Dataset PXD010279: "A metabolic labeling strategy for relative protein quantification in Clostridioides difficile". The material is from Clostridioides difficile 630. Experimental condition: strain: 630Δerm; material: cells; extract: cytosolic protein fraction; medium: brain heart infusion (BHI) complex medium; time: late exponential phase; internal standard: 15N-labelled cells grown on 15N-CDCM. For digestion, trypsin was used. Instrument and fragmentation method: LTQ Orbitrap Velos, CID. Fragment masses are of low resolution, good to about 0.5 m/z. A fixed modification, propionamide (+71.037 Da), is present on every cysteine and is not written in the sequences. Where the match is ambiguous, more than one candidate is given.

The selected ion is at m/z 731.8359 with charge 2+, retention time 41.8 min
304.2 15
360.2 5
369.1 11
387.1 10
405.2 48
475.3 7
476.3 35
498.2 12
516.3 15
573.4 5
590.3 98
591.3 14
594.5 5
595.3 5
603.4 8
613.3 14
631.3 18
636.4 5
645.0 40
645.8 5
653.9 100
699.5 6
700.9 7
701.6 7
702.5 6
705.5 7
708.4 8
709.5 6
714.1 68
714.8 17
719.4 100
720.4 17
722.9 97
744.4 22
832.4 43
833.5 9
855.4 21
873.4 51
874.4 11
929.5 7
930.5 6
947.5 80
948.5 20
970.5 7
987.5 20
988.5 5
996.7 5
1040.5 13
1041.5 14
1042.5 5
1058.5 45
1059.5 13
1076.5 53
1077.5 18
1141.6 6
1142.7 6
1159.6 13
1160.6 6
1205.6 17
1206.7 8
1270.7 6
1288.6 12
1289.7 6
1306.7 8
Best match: GVTEEDLENATER
Estimated confidence: secure
Runners-up: -
Modifications: none
Explained intensity: 83%
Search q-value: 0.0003
Taxon: Clostridioides difficile
Measured neutral mass: 1461.657 Da
Annotated peaks:
304.2 15 y2
360.2 5 y6 2+
369.1 11 b4-H2O
387.1 10 b4
405.2 48 y3
475.3 7 none
476.3 35 y4
498.2 12 b5-H2O
516.3 15 b5
573.4 5 y5-NH3
590.3 98 y5
591.3 14 y5 iso1
594.5 5 none
595.3 5 none
603.4 8 none
613.3 14 b6-H2O
631.3 18 b6
636.4 5 none
645.0 40 none
645.8 5 none
653.9 100 y11 2+
699.5 6 none
700.9 7 none
701.6 7 none
702.5 6 none
705.5 7 none
708.4 8 none
709.5 6 none
714.1 68 none
714.8 17 none
719.4 100 y6
720.4 17 y6 iso1
722.9 97 precursor-H2O 2+
744.4 22 b7
832.4 43 y7
833.5 9 y7 iso1
855.4 21 b8-H2O
873.4 51 b8
874.4 11 b8 iso1
929.5 7 y8-H2O
930.5 6 none
947.5 80 y8
948.5 20 y8 iso1
970.5 7 b9-NH3
987.5 20 b9
988.5 5 b9 iso1
996.7 5 none
1040.5 13 b10-H2O
1041.5 14 b10-NH3
1042.5 5 b10-NH3 iso1
1058.5 45 b10
1059.5 13 none
1076.5 53 y9
1077.5 18 y9 iso1
1141.6 6 b11-H2O
1142.7 6 b11-NH3
1159.6 13 b11
1160.6 6 b11 iso1
1205.6 17 y10
1206.7 8 y10 iso1
1270.7 6 b12-H2O
1288.6 12 b12
1289.7 6 none
1306.7 8 y11